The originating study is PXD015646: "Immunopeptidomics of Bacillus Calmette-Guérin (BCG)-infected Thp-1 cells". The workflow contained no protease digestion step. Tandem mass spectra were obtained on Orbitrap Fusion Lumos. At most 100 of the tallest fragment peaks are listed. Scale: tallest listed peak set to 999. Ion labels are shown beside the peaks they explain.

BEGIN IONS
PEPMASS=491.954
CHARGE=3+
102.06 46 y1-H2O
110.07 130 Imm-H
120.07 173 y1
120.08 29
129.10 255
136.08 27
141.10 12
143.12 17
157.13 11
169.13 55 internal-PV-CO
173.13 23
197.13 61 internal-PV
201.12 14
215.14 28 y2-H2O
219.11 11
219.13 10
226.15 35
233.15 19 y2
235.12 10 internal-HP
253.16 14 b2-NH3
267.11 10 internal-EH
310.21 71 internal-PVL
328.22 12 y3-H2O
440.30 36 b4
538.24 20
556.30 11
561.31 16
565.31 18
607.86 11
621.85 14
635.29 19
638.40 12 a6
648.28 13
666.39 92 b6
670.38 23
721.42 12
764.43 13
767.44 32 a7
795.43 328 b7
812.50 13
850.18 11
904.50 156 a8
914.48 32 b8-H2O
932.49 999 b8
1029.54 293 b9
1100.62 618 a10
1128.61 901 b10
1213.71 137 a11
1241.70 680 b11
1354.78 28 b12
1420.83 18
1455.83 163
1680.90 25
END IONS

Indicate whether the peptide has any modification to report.
No modification to report.

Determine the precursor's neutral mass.
It comes to 1472.840 Da, via (m/z − 1.00728) × 3.

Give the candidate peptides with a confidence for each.
LRVAPEEHPVLLT - almost certain, 99%

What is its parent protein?
Actin, cytoplasmic 2 (ACTG1, P63261, Homo sapiens), residues 94 to 106 (not unique: other genes encoding it, 2).

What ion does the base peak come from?
mz=932.49; ion=b8; description=the first 8 residues (LRVAPEEH), charge 1+

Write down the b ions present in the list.
b4, b6, b7, b8, b9, b10, b11 and b12.